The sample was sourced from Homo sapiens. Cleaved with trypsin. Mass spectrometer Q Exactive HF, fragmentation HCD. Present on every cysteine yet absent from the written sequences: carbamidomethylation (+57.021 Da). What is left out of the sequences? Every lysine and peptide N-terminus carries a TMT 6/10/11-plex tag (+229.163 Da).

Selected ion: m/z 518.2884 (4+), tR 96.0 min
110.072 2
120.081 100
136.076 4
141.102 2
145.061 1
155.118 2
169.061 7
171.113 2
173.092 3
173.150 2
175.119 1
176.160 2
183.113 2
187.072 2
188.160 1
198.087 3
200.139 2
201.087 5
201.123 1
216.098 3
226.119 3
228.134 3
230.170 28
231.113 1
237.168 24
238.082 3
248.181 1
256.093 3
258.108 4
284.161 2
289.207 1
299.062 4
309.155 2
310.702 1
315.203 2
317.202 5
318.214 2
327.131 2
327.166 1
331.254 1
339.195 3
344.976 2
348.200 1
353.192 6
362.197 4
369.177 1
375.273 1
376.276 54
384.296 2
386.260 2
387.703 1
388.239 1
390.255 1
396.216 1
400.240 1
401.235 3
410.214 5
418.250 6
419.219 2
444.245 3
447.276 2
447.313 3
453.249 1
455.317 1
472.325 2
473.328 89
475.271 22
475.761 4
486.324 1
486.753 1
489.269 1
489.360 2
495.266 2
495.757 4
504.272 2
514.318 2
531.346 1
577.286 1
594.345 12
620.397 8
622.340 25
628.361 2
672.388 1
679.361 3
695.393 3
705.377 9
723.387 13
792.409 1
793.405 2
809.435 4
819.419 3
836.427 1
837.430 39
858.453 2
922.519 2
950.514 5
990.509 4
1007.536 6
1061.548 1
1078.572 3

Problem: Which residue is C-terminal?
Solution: K (lysine).

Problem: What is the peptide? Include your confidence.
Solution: STGFTNLGAEGSVFPK
Chance of being right: 99%

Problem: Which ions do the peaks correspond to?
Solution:
immonium F 120.081
internal GS 145.061
internal EG-H2O 169.061
internal LG 171.113
internal AE-CO 173.092
internal EG 187.072
internal TN-H2O 198.087
internal NL-CO 200.139
internal AE 201.087
internal TN 216.098
internal NL 228.134
whole tag 230.170
y2++ 237.168
internal GAE 258.108
a1+ 289.207
y3++ 310.702
b1+ 317.202
y1+ 376.276
a2+ 390.255
b2-H2O+ 400.240
b2+ 418.250
a3+ 447.276
y2-H2O+ 455.317
y2+ 473.328
b3+ 475.271
a4+ 594.345
y3+ 620.397
b4+ 622.340
a5+ 695.393
b5-H2O+ 705.377
b5+ 723.387
a6+ 809.435
b6-H2O+ 819.419
b6+ 837.430
a7+ 922.519
b7+ 950.514
b8-NH3+ 990.509
b8+ 1007.536
b9-NH3+ 1061.548
b9+ 1078.572

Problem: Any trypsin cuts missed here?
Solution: Zero.

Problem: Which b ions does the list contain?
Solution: b1, b2, b3, b4, b5, b6, b7, b8 and b9.

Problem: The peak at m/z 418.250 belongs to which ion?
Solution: The peak at m/z 418.250 comes from b2+, that is, the first 2 residues (ST), charge 1+.

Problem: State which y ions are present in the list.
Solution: y1, y2 and y3.